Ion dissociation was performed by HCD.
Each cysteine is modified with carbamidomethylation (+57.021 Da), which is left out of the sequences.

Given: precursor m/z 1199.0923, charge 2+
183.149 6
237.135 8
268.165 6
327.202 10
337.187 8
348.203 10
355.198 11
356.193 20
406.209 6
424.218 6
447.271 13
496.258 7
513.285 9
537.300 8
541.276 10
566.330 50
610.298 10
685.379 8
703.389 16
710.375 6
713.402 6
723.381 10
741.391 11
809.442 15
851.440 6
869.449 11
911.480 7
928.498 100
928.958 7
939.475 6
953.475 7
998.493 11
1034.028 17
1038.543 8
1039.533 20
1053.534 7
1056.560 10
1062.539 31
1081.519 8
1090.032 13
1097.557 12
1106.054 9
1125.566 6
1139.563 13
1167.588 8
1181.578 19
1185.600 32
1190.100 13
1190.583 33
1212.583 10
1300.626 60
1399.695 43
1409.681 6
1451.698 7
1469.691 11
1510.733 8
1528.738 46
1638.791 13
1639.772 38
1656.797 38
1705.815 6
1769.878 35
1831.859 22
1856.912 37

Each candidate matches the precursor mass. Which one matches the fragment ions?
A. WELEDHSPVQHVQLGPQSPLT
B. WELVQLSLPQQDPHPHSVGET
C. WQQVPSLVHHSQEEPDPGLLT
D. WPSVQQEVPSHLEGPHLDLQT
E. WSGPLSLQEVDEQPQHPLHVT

It is E, WSGPLSLQEVDEQPQHPLHVT. Ion matches (b and y): 2 for A, 3 for B, 2 for C, 2 for D and 26 for E.

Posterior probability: 99%
Ions assigned: 237.135 is internal-HV | 268.165 is internal-GPL | 348.203 is internal-HPL | 355.198 is internal-SGPL | 356.193 is y3 | 447.271 is internal-PLHV | 513.285 is a5 | 541.276 is b5 | 566.330 is y5 | 610.298 is b6-H2O | 685.379 is y6-H2O | 703.389 is y6 | 710.375 is internal-PQHPLH | 713.402 is a7 | 723.381 is b7-H2O | 741.391 is b7 | 851.440 is b8-H2O | 869.449 is b8 | 911.480 is y8-NH3 | 928.498 is y8 | 928.958 is y16++ | 998.493 is b9 | 1034.028 is y18++ | 1038.543 is y9-H2O | 1039.533 is y9-NH3 | 1053.534 is y19-H2O++ | 1056.560 is y9 | 1062.539 is y19++ | 1081.519 is b19-NH3++ | 1090.032 is b19++ | 1097.557 is b10 | 1106.054 is y20++ | 1139.563 is b20++ | 1167.588 is y10-H2O | 1185.600 is y10 | 1190.100 is precursor-H2O++ | 1190.583 is precursor-NH3++ | 1212.583 is b11 | 1300.626 is y11 | 1399.695 is y12 | 1469.691 is b13 | 1510.733 is y13-H2O | 1528.738 is y13 | 1638.791 is y14-H2O | 1639.772 is y14-NH3 | 1656.797 is y14 | 1769.878 is y15 | 1831.859 is b16 | 1856.912 is y16